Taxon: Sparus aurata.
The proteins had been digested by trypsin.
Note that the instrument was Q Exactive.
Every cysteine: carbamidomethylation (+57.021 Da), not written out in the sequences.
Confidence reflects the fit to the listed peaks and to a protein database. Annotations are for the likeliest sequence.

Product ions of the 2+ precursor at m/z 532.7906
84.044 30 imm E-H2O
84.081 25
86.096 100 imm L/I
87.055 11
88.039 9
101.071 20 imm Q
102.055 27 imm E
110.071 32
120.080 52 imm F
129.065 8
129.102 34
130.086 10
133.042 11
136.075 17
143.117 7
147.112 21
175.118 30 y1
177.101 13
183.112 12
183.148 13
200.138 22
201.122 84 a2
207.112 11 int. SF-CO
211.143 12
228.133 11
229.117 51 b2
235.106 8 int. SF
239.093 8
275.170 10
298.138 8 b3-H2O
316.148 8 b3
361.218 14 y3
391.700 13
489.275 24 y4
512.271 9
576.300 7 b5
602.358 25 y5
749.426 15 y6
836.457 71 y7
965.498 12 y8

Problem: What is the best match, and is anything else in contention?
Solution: VESFLQSVR
How sure: confident